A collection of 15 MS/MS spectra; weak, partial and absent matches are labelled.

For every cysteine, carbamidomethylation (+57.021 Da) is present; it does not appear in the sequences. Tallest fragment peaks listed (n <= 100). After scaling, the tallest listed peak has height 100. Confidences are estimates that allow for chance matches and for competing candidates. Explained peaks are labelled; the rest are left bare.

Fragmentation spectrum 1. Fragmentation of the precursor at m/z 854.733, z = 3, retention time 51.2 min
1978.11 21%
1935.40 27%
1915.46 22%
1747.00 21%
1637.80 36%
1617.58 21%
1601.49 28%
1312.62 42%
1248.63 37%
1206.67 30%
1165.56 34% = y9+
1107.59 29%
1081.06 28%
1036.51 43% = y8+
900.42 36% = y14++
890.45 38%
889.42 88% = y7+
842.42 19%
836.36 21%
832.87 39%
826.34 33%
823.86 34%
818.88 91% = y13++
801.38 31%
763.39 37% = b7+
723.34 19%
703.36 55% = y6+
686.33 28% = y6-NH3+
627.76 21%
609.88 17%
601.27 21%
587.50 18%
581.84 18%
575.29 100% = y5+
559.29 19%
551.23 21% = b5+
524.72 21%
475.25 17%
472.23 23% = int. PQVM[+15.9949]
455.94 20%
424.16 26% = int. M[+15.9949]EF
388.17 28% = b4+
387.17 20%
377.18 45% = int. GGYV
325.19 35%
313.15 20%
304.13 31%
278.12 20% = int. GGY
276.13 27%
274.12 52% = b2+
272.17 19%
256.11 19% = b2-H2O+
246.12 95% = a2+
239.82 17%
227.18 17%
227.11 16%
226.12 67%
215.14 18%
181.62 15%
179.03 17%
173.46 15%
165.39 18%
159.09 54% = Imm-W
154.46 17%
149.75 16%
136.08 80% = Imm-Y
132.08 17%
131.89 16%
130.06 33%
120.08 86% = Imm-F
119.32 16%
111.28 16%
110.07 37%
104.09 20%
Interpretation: SWGGYVLYPQVM[+15.9949]EFWQGQTNR (almost certain, 99%)
Modifications: oxidation on M12
Matched intensity: 45%
Source protein: Pyridoxine-5'-phosphate oxidase (PNPO, Q9NVS9)
Observed mass: 2561.177 Da

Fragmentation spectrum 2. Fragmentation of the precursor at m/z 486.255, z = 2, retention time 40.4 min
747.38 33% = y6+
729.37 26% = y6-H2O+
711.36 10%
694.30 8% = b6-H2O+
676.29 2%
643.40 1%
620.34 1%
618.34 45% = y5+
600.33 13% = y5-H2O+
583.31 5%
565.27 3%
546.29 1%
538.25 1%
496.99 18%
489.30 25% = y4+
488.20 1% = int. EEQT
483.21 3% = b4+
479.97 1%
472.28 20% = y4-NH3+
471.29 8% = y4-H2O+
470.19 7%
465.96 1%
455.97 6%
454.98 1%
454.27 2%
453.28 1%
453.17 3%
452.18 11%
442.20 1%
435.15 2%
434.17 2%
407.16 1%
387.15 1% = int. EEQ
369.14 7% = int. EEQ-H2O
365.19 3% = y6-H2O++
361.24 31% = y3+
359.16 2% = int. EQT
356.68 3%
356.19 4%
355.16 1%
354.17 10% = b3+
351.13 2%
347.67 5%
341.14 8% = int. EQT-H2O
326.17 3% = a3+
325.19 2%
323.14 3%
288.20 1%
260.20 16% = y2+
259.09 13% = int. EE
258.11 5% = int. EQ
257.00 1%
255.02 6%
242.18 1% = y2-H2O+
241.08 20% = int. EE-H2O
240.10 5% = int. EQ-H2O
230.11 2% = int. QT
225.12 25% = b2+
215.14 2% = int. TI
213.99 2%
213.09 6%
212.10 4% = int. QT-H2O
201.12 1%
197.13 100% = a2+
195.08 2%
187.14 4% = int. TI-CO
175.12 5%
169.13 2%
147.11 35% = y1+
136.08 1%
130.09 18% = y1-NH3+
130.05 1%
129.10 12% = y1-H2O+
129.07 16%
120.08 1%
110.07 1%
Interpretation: [-17.0265]-QIEEQTIK (almost certain, 99%)
Modifications: cyclisation to pyroglutamate on the N-terminus
Matched intensity: 78%
Source protein: Radixin (RDX, P35241)
Observed mass: 970.495 Da

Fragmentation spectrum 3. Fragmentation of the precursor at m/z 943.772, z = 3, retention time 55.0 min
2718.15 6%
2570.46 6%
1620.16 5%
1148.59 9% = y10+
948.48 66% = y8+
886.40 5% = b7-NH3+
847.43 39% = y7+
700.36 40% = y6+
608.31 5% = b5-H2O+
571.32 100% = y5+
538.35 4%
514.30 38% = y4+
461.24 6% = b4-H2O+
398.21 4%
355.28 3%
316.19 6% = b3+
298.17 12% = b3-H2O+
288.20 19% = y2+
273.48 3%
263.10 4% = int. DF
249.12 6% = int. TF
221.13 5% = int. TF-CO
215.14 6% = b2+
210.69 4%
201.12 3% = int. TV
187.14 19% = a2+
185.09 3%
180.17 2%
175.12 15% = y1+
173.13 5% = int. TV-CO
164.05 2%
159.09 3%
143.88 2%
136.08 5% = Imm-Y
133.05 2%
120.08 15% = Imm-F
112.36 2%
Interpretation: TLTYFNYDQSGDFQTVTFEGPEIR at M+1 (more likely than not, 80%); alternatively something else (less likely, 20%)
Observed mass: 2828.294 Da (M+1 peak)

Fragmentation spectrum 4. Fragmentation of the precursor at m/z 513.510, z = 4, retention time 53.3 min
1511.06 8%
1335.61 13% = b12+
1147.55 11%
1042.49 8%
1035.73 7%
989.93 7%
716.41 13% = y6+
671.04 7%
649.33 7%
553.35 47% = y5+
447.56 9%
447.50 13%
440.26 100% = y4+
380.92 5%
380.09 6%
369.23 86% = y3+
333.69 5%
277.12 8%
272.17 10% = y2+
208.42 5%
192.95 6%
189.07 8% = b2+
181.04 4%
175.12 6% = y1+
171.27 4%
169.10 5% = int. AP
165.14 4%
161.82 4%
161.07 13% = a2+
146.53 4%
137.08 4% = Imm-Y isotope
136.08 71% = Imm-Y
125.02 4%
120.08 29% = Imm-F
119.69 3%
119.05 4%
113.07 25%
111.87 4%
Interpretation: GMLSTHLTSMFEYLAPPR (highly likely, 90%)
Modifications: none
Matched intensity: 70%
Source protein: Cyclin-dependent kinase 9 (CDK9, P50750)
Observed mass: 2050.011 Da

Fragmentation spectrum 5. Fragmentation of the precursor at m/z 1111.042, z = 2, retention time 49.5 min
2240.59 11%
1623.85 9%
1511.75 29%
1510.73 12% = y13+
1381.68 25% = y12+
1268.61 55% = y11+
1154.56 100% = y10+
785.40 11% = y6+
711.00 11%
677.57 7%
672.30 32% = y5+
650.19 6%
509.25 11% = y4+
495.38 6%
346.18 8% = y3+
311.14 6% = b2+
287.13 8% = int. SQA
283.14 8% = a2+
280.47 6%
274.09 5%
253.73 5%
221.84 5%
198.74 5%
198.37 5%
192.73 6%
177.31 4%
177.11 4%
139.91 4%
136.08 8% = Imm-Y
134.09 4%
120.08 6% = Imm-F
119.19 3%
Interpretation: FYSQAIELNPSNAIYYGNR at M+1 (highly likely, 90%)
Modifications: none
Matched intensity: 68%
Source protein: Serine/threonine-protein phosphatase 5 (PPP5C, P53041)
Observed mass: 2220.069 Da (M+1 peak)

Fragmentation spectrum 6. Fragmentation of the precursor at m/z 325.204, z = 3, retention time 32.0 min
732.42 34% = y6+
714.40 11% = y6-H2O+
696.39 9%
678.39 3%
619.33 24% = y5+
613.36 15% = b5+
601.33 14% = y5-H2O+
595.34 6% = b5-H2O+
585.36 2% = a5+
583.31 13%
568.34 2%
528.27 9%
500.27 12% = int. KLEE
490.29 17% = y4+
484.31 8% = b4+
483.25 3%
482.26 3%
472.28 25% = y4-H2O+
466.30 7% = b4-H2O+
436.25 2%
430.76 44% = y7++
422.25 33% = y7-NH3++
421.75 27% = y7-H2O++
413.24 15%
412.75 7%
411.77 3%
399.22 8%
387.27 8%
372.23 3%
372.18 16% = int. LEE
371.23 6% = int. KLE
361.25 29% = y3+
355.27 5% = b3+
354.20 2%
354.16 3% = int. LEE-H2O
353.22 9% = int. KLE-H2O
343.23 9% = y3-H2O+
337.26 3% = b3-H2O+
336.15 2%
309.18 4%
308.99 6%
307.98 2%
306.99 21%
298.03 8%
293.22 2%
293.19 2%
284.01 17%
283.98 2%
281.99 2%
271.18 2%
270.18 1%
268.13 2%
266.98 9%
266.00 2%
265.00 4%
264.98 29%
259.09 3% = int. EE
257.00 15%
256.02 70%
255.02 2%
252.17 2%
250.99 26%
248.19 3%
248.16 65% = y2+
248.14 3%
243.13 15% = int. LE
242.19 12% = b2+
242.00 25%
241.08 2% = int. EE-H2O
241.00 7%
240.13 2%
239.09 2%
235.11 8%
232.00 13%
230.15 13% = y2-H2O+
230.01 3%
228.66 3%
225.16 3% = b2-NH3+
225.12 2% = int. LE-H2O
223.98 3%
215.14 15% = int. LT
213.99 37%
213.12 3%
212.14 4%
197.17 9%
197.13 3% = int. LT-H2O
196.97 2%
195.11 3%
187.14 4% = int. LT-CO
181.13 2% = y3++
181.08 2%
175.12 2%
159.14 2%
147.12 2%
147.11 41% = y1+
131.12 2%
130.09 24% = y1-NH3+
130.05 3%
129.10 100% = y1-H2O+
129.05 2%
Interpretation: LKLEELTK (almost certain, 99%)
Modifications: none
Matched intensity: 59%
Source protein: Transmembrane protein 120A (TMEM120A, Q9BXJ8)
Observed mass: 972.590 Da

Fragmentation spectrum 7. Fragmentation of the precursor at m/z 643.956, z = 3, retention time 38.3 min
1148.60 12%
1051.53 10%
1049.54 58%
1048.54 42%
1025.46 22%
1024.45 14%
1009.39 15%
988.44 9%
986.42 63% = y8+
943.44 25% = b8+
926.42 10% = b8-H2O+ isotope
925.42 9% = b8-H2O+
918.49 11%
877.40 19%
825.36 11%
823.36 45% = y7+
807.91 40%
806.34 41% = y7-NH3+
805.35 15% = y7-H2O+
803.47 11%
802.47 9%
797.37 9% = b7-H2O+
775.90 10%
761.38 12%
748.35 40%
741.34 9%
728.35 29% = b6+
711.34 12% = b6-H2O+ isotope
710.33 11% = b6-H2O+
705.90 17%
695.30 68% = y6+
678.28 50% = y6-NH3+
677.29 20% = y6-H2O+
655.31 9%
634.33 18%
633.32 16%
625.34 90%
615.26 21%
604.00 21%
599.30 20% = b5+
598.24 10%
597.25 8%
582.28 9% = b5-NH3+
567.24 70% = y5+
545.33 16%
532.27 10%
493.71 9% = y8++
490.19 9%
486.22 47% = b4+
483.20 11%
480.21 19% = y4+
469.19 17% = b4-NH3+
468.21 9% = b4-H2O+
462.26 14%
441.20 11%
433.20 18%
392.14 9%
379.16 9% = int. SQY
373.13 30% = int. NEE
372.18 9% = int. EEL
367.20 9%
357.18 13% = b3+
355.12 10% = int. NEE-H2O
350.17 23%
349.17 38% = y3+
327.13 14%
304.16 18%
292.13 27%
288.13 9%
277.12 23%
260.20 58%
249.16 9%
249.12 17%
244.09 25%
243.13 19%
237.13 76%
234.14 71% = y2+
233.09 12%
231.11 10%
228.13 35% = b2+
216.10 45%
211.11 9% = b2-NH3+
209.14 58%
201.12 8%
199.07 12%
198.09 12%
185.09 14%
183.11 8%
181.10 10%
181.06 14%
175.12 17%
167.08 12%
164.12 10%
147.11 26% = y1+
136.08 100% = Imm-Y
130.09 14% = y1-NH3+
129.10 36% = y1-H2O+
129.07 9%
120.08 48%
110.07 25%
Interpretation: INEELESQYQQSMDSK at M+1 (highly likely, 90%)
Modifications: none
Matched intensity: 43%
Source protein: Small acidic protein (SMAP, O00193)
Observed mass: 1928.846 Da (M+1 peak)

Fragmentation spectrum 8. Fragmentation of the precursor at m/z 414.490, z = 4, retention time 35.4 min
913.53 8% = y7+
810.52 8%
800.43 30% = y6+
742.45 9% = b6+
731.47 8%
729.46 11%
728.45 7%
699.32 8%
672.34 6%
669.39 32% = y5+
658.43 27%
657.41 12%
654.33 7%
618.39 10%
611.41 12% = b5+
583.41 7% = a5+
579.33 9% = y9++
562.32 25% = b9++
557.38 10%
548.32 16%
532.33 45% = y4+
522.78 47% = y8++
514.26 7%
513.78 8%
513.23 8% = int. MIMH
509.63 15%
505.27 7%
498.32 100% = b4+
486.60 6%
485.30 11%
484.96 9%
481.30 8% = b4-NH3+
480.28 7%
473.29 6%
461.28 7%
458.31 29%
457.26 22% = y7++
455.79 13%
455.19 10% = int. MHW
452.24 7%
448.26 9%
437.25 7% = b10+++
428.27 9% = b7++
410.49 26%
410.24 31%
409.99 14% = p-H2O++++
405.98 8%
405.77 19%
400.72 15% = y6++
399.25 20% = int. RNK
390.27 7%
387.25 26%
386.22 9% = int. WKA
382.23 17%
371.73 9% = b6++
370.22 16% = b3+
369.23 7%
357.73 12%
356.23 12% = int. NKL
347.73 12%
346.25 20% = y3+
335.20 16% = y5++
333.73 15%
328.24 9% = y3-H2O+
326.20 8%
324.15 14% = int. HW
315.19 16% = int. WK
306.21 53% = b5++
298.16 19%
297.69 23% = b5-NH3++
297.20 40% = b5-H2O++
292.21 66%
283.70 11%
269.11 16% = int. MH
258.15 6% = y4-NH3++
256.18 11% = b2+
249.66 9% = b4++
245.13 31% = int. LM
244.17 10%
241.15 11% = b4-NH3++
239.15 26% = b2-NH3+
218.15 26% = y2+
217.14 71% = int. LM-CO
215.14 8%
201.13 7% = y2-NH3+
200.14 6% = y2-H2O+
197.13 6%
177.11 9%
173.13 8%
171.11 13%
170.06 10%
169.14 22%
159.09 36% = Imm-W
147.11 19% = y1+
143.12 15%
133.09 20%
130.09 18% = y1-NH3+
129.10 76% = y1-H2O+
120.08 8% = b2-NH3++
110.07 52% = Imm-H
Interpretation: VRNKLMIMHWKAK (highly likely, 90%)
Modifications: none
Matched intensity: 62%
Source protein: Transcription elongation factor A protein-like 1 (TCEAL1, Q15170)
Observed mass: 1653.931 Da

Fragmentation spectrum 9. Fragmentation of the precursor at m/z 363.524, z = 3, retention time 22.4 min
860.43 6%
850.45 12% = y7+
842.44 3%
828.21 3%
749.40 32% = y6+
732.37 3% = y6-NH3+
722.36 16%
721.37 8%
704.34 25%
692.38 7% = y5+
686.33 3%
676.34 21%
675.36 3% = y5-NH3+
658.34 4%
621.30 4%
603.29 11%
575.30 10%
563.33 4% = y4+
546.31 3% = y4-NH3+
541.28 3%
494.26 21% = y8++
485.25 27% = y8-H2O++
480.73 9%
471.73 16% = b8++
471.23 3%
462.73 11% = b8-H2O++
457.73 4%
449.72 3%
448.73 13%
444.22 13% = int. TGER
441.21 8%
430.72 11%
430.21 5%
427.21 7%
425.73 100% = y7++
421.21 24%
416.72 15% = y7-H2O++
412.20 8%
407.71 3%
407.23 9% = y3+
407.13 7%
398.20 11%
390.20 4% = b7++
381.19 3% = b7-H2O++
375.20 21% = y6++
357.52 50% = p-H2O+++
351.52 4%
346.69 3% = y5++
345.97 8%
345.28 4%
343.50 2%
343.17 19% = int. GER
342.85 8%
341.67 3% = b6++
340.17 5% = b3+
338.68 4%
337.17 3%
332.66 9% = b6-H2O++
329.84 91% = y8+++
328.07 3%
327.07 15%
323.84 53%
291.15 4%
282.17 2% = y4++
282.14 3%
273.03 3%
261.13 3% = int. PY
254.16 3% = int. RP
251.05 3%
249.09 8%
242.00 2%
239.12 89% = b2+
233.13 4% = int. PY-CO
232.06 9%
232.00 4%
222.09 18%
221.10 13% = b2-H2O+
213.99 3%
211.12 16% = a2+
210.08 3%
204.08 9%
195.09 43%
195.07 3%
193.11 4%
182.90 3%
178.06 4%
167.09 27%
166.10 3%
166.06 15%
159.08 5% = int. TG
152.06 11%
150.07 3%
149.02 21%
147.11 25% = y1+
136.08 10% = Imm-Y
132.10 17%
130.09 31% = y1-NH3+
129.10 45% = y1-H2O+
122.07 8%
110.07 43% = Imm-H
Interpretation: THTGERPYK (almost certain, 99%)
Modifications: none
Matched intensity: 57%
Observed mass: 1087.550 Da

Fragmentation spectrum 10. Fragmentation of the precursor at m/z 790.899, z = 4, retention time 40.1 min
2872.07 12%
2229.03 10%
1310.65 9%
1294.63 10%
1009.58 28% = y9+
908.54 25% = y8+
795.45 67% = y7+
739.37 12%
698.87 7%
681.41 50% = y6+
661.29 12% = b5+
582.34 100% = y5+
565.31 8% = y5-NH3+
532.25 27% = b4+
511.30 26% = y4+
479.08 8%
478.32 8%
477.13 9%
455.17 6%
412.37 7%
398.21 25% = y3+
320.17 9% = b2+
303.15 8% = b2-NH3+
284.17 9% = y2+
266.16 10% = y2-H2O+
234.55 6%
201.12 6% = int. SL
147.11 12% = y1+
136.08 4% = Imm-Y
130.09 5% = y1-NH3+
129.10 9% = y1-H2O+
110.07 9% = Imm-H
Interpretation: YRPDEQPSLRPHHDSSTFTLNVALNHK at M+1 (highly likely, 90%)
Modifications: none
Matched intensity: 81%
Source protein: Multifunctional procollagen lysine hydroxylase and glycosyltransferase LH3 (PLOD3, O60568)
Observed mass: 3159.567 Da (M+1 peak)

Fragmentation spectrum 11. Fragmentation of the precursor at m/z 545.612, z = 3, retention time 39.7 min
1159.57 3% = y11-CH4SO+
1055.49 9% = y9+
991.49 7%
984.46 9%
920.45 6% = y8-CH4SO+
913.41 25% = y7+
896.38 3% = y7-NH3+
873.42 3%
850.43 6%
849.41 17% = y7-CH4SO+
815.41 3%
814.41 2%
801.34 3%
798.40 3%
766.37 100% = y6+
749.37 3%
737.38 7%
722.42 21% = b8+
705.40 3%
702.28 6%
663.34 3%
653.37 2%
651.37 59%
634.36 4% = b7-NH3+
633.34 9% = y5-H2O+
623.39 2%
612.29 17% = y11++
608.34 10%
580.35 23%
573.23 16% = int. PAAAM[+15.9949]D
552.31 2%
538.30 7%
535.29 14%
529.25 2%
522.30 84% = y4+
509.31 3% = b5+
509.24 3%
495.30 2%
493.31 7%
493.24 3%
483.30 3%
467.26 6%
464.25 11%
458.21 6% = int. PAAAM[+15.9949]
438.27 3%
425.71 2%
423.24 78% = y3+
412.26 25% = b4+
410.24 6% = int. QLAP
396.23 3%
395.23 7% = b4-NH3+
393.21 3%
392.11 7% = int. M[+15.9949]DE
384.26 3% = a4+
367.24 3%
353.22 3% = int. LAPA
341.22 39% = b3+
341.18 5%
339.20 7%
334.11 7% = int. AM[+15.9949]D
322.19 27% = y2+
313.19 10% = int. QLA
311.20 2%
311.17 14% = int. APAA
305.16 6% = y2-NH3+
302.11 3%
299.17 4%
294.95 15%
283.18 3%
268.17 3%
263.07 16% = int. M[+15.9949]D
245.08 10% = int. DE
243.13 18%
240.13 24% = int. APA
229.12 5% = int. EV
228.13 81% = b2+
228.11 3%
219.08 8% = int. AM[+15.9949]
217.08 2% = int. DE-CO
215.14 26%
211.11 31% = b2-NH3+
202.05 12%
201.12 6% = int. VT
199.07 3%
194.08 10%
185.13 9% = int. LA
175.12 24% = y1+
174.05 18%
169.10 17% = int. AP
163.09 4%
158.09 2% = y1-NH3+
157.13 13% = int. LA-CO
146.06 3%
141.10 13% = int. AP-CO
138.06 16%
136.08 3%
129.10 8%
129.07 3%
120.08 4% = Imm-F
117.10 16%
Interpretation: VQLAPAAAM[+15.9949]DEVTFR (almost certain, 99%)
Modifications: oxidation on M9
Matched intensity: 66%
Source protein: Methyltransferase-like protein 22 (METTL22, Q9BUU2)
Observed mass: 1633.814 Da

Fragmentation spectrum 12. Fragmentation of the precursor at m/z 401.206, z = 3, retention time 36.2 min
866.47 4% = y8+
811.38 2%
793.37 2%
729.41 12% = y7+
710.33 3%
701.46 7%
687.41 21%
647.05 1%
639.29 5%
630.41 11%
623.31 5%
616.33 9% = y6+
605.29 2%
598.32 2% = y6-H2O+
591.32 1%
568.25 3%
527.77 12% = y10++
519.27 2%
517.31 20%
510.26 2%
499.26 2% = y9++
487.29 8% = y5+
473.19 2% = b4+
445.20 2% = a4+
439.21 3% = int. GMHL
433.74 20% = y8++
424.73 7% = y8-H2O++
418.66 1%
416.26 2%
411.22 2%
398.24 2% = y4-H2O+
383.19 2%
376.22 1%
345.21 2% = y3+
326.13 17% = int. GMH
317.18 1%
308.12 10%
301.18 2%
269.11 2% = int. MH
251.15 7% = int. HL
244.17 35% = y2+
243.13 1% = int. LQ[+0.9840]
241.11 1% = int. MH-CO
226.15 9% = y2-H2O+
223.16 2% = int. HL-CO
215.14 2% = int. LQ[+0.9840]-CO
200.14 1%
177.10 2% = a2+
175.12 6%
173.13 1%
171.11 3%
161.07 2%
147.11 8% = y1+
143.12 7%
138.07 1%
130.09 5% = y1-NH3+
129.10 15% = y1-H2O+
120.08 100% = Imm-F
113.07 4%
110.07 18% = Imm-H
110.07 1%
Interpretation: FGMHLQ[+0.9840]AATPK (almost certain, 99%)
Modifications: deamidation on Q6
Matched intensity: 70%
Source protein: Ornithine transcarbamylase, mitochondrial (OTC, P00480)
Observed mass: 1200.596 Da

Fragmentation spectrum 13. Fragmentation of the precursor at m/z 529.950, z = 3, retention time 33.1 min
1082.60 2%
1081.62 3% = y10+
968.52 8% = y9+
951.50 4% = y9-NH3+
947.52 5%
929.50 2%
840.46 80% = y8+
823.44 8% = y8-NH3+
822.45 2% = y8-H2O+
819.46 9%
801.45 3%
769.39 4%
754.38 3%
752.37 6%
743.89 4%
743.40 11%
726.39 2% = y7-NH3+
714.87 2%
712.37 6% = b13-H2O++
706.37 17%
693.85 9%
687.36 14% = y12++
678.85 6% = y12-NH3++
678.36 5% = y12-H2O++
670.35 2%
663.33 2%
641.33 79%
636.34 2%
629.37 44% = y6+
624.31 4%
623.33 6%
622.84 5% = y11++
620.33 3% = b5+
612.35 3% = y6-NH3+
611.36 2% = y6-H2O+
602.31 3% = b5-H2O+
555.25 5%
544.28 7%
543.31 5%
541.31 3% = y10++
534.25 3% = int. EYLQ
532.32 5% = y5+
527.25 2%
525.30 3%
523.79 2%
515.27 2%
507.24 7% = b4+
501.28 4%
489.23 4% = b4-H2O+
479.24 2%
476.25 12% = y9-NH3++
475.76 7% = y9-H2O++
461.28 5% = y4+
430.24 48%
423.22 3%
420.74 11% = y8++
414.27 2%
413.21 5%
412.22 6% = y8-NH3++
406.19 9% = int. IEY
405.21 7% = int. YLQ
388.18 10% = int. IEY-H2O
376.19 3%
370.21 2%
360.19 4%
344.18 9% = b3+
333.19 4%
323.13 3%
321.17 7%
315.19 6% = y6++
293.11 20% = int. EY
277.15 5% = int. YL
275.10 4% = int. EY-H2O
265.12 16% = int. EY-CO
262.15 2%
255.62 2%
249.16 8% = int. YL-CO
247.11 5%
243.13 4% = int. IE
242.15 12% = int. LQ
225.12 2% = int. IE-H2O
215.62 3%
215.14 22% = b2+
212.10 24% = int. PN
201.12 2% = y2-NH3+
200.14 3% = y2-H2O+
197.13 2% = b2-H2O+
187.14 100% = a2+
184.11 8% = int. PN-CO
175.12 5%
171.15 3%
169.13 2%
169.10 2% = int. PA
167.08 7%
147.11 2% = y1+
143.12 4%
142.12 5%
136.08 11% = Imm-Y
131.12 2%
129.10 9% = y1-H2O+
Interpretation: TIEYLQPNPASRAK (highly likely, 90%)
Modifications: none
Matched intensity: 63%
Observed mass: 1586.828 Da

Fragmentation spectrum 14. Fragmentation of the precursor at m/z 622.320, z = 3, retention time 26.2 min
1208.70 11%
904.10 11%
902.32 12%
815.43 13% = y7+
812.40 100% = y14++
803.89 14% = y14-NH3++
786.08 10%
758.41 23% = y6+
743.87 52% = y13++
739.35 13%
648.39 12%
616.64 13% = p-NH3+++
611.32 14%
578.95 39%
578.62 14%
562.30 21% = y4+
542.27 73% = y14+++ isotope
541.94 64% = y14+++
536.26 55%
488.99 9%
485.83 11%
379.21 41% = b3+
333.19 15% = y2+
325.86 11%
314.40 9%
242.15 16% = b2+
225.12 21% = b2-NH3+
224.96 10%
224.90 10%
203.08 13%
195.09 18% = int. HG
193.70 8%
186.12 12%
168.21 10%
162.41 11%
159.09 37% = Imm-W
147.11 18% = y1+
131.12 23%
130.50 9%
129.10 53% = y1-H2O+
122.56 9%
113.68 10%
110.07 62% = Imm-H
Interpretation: IQHGWKEGNGPVTQWK (highly likely, 90%)
Modifications: none
Matched intensity: 65%
Source protein: Spindlin-1 (SPIN1, Q9Y657)
Observed mass: 1863.938 Da

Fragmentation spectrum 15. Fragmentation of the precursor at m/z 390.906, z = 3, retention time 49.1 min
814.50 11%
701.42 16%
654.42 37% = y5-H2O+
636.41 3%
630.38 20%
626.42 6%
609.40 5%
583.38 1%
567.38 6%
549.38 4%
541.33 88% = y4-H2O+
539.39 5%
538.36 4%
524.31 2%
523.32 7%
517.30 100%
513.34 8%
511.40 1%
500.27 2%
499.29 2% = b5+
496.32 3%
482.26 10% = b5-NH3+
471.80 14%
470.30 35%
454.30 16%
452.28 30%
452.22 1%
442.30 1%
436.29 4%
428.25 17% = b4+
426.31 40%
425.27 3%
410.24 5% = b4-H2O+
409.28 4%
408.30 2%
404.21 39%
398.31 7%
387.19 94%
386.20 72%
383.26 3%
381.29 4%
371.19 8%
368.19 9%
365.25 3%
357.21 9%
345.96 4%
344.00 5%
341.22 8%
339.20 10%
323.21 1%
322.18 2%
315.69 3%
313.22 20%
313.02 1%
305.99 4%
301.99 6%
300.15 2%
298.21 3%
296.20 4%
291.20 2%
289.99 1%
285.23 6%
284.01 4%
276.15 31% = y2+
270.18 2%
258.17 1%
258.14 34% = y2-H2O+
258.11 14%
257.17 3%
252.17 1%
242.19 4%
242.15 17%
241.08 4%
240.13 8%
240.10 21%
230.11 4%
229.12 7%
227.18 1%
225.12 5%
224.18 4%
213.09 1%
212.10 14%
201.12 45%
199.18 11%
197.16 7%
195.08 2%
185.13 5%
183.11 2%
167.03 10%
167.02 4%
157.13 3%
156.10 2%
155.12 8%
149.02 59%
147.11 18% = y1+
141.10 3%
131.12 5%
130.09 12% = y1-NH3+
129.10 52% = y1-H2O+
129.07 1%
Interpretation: DAKLALIK[+42.0106]EK (about even, 40%); alternatively something else (about even, 60%)
Observed mass: 1169.696 Da

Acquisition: The sample under study is from Homo sapiens. Digestion of the proteins employed trypsin. MS/MS fragmentation: HCD.